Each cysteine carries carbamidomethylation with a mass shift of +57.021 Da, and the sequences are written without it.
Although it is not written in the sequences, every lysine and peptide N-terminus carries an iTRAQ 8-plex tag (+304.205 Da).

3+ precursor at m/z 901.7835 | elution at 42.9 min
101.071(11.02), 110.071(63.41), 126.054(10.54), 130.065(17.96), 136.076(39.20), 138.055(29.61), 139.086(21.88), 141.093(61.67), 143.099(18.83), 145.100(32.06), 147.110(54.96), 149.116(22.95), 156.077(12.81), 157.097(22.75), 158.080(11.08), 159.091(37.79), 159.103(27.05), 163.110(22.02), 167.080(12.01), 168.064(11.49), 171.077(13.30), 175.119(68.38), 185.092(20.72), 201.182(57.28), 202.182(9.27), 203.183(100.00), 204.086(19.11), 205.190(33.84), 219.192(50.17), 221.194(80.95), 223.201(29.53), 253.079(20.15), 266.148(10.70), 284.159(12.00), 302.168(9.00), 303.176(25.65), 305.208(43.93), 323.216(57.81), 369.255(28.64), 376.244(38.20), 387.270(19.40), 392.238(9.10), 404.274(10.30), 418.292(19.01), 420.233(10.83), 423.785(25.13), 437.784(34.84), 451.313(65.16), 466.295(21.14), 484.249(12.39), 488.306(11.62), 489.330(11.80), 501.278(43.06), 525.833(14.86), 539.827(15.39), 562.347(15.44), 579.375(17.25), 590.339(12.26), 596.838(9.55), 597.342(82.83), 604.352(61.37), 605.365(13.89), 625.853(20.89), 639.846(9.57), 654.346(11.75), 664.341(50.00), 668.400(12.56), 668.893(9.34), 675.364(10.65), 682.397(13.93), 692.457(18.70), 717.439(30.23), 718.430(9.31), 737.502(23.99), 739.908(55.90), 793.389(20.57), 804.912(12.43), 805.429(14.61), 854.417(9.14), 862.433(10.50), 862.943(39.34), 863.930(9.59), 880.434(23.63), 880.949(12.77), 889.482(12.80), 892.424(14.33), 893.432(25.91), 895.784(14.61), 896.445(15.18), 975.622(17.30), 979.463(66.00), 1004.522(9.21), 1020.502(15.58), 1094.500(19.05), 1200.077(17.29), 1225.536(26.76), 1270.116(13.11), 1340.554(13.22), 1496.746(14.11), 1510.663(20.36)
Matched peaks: 175.119 is y1, 303.176 is y2, 501.278 is y4, 664.341 is y5, 793.389 is y6, 979.463 is y7, 1094.500 is y8, 1225.536 is y9, 1340.554 is y10, 1510.663 is y12, 737.502 is b1, 369.255 is b1^2, 437.784 is b2^2, 466.295 is b3^2, 539.827 is b4^2, 597.342 is b5^2, 625.853 is b6^2, 682.397 is b7^2, 739.908 is b8^2, 805.429 is b9^2, 862.943 is b10^2, 1020.502 is b12^2, 484.249 is y4-NH3, 854.417 is b10-NH3^2, 895.784 is p-H2O^3, 101.071 is immonium Q, 110.071 is immonium H, 136.076 is immonium Y, 159.091 is immonium W
Candidate: KHGFDGLDMDWEYPTQR 99%
Modifications: only the fixed ones
Elemental formula: C107[13C]14H179N31[15N]2O35S
Calculated mass: 2702.3372 Da
Intensity explained: 36%
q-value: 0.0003
Order not fixed by the main ion series: P14-T15

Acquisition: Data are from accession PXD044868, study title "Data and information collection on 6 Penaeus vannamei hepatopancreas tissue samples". Origin (species): Penaeus vannamei. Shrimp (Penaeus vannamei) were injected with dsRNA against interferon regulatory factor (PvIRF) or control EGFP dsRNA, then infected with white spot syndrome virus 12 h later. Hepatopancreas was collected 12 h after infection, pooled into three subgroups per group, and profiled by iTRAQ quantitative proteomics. Experimental condition: material: hepatopancreas; treatment: white spot syndrome virus infection; time: 12 h post infection. Protein cleavage by trypsin. Analysis was carried out on Q Exactive HF.